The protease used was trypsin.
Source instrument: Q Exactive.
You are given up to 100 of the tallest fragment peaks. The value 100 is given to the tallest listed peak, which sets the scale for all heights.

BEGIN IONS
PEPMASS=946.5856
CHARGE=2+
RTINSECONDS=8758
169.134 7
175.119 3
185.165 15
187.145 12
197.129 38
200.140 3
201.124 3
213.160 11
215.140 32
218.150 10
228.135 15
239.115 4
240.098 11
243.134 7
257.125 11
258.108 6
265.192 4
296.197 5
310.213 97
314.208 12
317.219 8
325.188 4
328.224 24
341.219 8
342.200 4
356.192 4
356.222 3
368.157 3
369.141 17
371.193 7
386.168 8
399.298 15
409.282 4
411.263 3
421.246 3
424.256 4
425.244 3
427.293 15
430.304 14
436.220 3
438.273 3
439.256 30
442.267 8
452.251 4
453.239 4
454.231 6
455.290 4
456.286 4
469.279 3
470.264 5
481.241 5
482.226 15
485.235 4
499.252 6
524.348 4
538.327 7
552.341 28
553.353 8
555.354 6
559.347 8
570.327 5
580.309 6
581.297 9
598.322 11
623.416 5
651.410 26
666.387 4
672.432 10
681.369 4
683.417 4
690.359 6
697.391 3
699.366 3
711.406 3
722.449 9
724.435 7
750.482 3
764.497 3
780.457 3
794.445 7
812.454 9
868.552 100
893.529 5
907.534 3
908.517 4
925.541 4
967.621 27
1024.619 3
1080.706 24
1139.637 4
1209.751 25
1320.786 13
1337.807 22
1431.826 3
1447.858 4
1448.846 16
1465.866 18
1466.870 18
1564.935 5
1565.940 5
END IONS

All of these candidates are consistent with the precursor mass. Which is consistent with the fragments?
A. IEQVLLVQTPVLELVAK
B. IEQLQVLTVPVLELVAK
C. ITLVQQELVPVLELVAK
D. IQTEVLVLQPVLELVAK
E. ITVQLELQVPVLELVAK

ITLVQQELVPVLELVAK, listed as C.

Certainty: 0.99
Matched peaks: 868.55: y8, 310.21: b3-H2O, 197.13: b2-H2O, 215.14: b2, 439.26: int ELVP, 552.34: int PVLEL, 967.62: y9, 651.41: int PVLELV, 1209.75: y11, 328.22: b3, 1080.71: y10, 1337.81: y12, 1466.87: y13 isotope, 1465.87: y13, 1448.85: y13-NH3, 399.30: a4, 185.17: int LV-CO, 427.29: b4, 228.14: int VQ, 430.30: y4, 1320.79: y12-NH3, 187.15: a2, 314.21: int TLV, 257.13: int QQ, 240.10: int QE-H2O, 213.16: int LV, 672.43: y6, 218.15: y2, 812.45: b7, 559.35: y5, 386.17: int QQE, 317.22: y3, 341.22: int LVQ, 442.27: int TLVQ, 243.13: int EL, 371.19: int QEL, 538.33: b5-NH3, 724.44: y13-H2O^2, 794.45: b7-H2O, 555.35: b5, 499.25: int QQEL, 258.11: int QE, 1565.94: y14 isotope, 296.20: int VPV, 1564.94: y14, 470.26: int QELV, 342.20: int ELV, 683.42: b6, 409.28: b4-H2O, 485.24: int VQQE, 908.52: b8-NH3, 1447.86: y13-H2O, 666.39: b6-NH3, 356.19: int VQQ, 455.29: int VLEL, 925.54: b8, 368.16: int QQE-H2O, 907.53: b8-H2O, 469.28: int LVQQ, 201.12: y2-NH3, 200.14: y2-H2O